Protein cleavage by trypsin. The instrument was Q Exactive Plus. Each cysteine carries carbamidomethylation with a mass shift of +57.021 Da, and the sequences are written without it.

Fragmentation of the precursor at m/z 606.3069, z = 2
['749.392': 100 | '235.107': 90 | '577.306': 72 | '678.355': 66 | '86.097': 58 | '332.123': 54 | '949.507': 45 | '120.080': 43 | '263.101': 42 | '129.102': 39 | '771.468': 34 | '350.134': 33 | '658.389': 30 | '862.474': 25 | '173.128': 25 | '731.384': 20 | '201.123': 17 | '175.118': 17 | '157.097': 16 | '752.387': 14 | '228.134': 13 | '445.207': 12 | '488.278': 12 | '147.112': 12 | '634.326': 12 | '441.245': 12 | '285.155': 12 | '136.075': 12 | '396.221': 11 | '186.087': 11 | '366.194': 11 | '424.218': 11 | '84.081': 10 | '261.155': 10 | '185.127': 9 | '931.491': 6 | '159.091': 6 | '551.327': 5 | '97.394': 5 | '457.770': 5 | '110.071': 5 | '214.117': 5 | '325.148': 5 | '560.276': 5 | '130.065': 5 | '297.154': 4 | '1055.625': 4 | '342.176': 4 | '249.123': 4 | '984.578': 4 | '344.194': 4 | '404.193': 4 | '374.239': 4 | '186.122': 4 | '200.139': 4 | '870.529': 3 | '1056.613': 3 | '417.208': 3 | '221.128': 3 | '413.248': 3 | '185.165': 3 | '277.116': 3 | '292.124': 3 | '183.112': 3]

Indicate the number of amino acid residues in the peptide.
The peptide is 11 residues long.

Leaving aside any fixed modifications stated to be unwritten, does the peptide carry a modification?
No reportable modification.

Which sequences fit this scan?
DFSLATPTGFR
P(correct): 0.99

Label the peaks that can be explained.
175.118 → y1
577.306 → y5
678.355 → y6
749.392 → y7
862.474 → y8
949.507 → y9
263.101 → b2
350.134 → b3
560.276 → y5-NH3
731.384 → y7-H2O
366.194 → y7-H2O²⁺
931.491 → y9-H2O
332.123 → b3-H2O
445.207 → b4-H2O
235.107 → a2
173.128 → internal-SL-CO
183.112 → internal-SL-H2O
185.127 → internal-LA
201.123 → internal-SL
86.097 → immonium L/I
120.080 → immonium F

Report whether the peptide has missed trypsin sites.
Zero.

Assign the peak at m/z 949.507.
m/z 949.507 is assigned as y9, that is, the last 9 residues (SLATPTGFR), charge 1+.

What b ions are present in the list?
b2 and b3.